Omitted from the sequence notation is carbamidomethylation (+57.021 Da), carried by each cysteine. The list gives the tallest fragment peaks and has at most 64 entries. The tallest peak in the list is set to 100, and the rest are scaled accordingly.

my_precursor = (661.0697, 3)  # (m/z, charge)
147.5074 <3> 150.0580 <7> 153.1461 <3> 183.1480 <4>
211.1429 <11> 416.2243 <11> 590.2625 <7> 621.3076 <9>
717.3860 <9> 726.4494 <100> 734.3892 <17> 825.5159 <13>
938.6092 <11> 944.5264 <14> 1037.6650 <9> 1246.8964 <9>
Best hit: FM(ox)INVLPIVLVPLIVER, probability 90%
Theoretical neutral mass: 1980.1846 Da | Precursor mass error: +1.4 ppm | Bond coverage: 6 of 16 | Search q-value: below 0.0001 | Neutral mass: 1980.187 Da
Explained peaks:
y6: 726.4494
y7: 825.5159
y8: 938.6092
y9: 1037.6650
b5: 621.3076
b6: 734.3892
b8: 944.5264
internal LP-CO: 183.1480
internal LP: 211.1429

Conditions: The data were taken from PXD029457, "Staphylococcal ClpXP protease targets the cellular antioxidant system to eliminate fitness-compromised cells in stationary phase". Sample: Staphylococcus aureus. Digestion of the proteins employed trypsin. Instrument | Orbitrap Fusion Lumos.